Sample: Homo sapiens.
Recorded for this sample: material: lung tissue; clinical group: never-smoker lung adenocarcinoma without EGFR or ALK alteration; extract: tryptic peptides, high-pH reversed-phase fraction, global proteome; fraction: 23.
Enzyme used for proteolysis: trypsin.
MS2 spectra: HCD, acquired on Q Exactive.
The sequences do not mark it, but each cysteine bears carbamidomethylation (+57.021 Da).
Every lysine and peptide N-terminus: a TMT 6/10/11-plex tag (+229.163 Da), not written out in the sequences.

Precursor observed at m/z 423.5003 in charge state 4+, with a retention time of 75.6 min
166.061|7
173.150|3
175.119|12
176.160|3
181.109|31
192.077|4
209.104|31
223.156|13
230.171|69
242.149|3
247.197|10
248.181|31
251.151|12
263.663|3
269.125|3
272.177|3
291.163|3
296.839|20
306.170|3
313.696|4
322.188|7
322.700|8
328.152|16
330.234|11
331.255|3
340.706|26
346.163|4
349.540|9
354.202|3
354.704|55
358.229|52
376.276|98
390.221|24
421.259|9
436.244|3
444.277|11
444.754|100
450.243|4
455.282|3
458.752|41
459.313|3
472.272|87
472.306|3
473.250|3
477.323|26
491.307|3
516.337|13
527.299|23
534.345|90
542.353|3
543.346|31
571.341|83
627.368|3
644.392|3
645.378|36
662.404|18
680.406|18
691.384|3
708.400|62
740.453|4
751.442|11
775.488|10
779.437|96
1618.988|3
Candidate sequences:
1. QNVHAHLQGTK, probability 0.99
Modified residues: only the fixed ones; Chemical formula: C68[13C]8H125N21[15N]2O20; Error: +2.4 ppm; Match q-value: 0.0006; Source protein: Nesprin-1 (SYNE1, Q8NF91); Precursor neutral mass: 1689.972 Da; Order not shown by the fragments: none
Peak identities: 376.276 (y1), 477.323 (y2), 534.345 (y3), 662.404 (y4), 775.488 (y5), 358.229 (b1), 472.272 (b2), 571.341 (b3), 708.400 (b4), 354.704 (b4++), 779.437 (b5), 390.221 (b5++), 458.752 (b6++), 306.170 (b6+++), 459.313 (y2-H2O), 516.337 (y3-H2O), 644.392 (y4-H2O), 645.378 (y4-NH3), 322.700 (y4-H2O++), 450.243 (b6-NH3++), 330.234 (a1), 444.277 (a2), 543.346 (a3), 680.406 (a4), 751.442 (a5), 181.109 (internal-HA-CO), 209.104 (internal-HA), 223.156 (internal-HL-CO), 242.149 (internal-LQ), 251.151 (internal-HL), 322.188 (internal-AHL), 346.163 (internal-HAH), 230.171 (intact tag)